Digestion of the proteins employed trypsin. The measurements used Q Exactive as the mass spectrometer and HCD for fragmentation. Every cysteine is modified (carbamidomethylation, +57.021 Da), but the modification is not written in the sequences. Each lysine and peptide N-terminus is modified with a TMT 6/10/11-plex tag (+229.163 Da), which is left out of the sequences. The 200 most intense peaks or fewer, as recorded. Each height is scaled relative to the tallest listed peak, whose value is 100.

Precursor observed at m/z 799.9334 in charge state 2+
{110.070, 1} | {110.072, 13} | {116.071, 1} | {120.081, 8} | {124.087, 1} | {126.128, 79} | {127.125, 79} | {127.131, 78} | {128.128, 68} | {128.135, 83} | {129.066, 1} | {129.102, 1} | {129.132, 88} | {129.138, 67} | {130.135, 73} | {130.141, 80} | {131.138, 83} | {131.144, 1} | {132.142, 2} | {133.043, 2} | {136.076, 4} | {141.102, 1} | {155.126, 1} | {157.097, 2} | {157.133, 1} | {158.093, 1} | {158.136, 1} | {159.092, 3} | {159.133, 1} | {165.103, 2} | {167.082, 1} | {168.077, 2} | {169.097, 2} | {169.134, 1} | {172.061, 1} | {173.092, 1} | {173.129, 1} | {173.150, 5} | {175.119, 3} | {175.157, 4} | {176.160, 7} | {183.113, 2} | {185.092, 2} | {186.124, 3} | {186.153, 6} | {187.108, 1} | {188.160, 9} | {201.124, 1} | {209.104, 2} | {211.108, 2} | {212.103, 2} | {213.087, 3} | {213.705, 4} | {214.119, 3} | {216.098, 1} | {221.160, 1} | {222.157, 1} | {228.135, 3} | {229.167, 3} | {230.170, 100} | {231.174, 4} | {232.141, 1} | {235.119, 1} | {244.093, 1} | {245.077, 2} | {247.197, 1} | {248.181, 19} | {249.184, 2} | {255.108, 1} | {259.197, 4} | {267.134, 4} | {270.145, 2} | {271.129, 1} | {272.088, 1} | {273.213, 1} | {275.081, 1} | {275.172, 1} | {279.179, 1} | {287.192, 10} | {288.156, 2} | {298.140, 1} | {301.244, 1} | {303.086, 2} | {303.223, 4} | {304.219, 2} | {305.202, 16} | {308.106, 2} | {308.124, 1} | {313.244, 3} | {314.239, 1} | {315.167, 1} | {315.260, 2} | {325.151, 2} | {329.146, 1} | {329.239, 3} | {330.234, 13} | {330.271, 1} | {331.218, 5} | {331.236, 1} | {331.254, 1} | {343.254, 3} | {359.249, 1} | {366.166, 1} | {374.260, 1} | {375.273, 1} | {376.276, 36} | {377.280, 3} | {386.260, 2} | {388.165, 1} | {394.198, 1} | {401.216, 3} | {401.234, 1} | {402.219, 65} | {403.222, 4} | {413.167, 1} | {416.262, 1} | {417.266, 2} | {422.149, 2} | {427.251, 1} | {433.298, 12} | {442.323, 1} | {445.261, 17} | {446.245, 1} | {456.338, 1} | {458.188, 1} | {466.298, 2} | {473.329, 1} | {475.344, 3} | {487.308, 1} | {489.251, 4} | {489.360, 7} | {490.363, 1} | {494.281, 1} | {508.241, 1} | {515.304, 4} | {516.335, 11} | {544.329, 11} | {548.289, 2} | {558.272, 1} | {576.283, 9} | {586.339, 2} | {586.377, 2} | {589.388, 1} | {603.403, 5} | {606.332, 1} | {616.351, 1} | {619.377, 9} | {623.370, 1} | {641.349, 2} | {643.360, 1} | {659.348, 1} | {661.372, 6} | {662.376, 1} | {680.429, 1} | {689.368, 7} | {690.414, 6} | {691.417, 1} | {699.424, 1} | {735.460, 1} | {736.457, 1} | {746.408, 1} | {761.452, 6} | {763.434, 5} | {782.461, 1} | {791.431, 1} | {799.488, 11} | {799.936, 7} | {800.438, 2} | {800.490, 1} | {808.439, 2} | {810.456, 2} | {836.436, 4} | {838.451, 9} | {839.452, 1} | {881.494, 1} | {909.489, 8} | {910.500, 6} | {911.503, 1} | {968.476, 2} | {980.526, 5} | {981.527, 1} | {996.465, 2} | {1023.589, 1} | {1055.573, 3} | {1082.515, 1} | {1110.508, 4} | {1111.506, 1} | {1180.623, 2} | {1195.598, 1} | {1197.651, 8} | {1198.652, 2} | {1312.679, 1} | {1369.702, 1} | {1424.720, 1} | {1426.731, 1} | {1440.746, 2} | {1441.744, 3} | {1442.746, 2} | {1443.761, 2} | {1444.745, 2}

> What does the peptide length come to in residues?
10 amino acid residues.

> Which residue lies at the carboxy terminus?
K, that is, lysine.

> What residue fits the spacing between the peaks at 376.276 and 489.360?
Subtraction gives 113.084, which matches the residue mass of leucine or isoleucine (L/I) (113.084).

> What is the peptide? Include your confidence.
* GN[Deamidated]SSIFCNLK, probability 0.99

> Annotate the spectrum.
imm F at 120.081 | tag reporter at 126.128 | tag reporter at 127.125 | tag reporter at 127.131 | tag reporter at 128.128 | tag reporter at 128.135 | tag reporter at 129.132 | tag reporter at 129.138 | tag reporter at 130.135 | tag reporter at 130.141 | tag reporter at 131.138 | tag reporter at 131.144 | tag reporter+i at 132.142 | imm C(cam) at 133.043 | cleaved tag at 230.170 | cleaved tag+i at 231.174 | a1 at 259.197 | SSI-H2O internal at 270.145 | b1 at 287.192 | SSI internal at 288.156 | y1-NH3 at 359.249 | y1 at 376.276 | y1+i at 377.280 | CNL internal at 388.165 | b2 at 402.219 | b2+i at 403.222 | FCN internal at 422.149 | b3 at 489.251 | y2 at 489.360 | y2+i at 490.363 | a4 at 548.289 | b4-H2O at 558.272 | b4 at 576.283 | y3-NH3 at 586.377 | y3 at 603.403 | a5 at 661.372 | a5+i at 662.376 | b5 at 689.368 | y4-NH3 at 746.408 | y4 at 763.434 | precursor^2 at 799.936 | precursor^2+i at 800.438 | a6 at 808.439 | b6 at 836.436 | a7 at 968.476 | b7 at 996.465 | y6 at 1023.589 | a8 at 1082.515 | b8 at 1110.508 | b8+i at 1111.506 | y8-NH3 at 1180.623 | y8 at 1197.651 | y8+i at 1198.652 | y9 at 1312.679